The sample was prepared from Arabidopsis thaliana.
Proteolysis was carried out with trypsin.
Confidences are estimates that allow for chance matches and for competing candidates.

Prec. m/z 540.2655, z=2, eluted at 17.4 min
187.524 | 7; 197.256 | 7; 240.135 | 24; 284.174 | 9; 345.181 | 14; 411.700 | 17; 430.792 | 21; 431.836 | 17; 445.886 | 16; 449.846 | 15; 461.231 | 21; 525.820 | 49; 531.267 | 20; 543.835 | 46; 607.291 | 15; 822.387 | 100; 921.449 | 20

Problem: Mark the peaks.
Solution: 284.17 = y2 +HK, 607.29 = y5 +GHE, 822.39 = y7 +SQ, 411.70 = y7^2+, 921.45 = y8 +V, 461.23 = y8^2+, 345.18 = b4, 240.14 = b3-18, 531.27 = precursor-18^2+

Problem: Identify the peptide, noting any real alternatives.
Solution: ASVSQGHEHK
Reliability: 99%